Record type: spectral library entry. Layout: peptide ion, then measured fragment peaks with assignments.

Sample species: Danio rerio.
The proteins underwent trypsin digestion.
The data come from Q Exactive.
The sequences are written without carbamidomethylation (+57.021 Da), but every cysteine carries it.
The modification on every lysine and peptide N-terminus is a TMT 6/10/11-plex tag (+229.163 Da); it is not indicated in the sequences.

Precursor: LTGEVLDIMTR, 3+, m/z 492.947
1. 110.084/96
2. 175.119/152 "y1"
3. 230.171/124 "intact tag"
4. 241.002/130
5. 335.118/97
6. 343.255/106 "b1"
7. 353.128/105
8. 444.302/96 "b2"
9. 501.323/133 "b3"
10. 520.292/318 "y4"
11. 602.373/461 "a4"
12. 630.368/999 "b4"
13. 635.319/142 "y5"
14. 729.438/118 "b5"
Chance of being right: 0.99

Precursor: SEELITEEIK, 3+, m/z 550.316
1. 102.056/241 "imm. E"
2. 110.072/72
3. 120.081/92
4. 120.271/45
5. 136.076/69
6. 147.789/44
7. 149.045/153
8. 167.056/83
9. 175.119/56
10. 185.591/47
11. 197.130/63 "IT-H2O internal"
12. 203.103/165 "TE-CO internal"
13. 215.139/59 "IT internal"
14. 221.085/200
15. 225.044/277
16. 230.171/656 "intact tag"
17. 231.098/82 "TE internal"
18. 239.095/397
19. 248.181/66
20. 288.203/168
21. 299.063/172
22. 343.255/73
23. 376.276/803 "y1"
24. 390.619/49
25. 433.297/206
26. 446.246/194 "b2"
27. 489.360/300 "y2"
28. 506.319/266
29. 547.292/199 "a3"
30. 575.287/999 "b3"
31. 618.405/215 "y3"
32. 646.381/81
33. 660.378/88 "a4"
34. 688.374/749 "b4"
35. 801.458/162 "b5"
36. 884.490/79 "b6-H2O"
37. 1099.033/57
Chance of being right: 0.99

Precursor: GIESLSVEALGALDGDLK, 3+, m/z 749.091
1. 102.056/136 "imm. E"
2. 120.081/65
3. 157.134/52 "AL-CO internal"
4. 159.113/191 "SV-CO internal"
5. 171.113/35 "LG internal"
6. 185.129/53 "AL internal"
7. 187.108/114 "SV internal"
8. 201.123/44 "SL internal"
9. 229.119/222 "VE internal"
10. 230.170/492 "intact tag"
11. 242.150/119 "ALG internal"
12. 248.181/37
13. 270.146/63
14. 300.155/65 "VEA internal"
15. 356.215/39
16. 376.276/672 "y1"
17. 399.732/265
18. 400.274/78 "b2"
19. 408.737/54
20. 449.268/246
21. 489.361/773 "y2"
22. 522.794/61
23. 529.320/279 "b3"
24. 598.341/117 "b4-H2O"
25. 604.386/53 "y3"
26. 616.352/571 "b4"
27. 661.409/543 "y4"
28. 701.442/162 "a5"
29. 711.420/48 "b5-H2O"
30. 729.435/489 "b5"
31. 776.437/485 "y5"
32. 788.470/40 "a6"
33. 798.456/999 "b6-H2O"
34. 815.462/42 "y14^2"
35. 816.468/727 "b6"
36. 889.522/179 "y6"
37. 897.524/148 "b7-H2O"
38. 915.535/263 "b7"
39. 960.552/101 "y7"
40. 1017.577/262 "y8"
41. 1044.582/374 "b8"
42. 1115.612/316 "b9"
Chance of being right: 0.99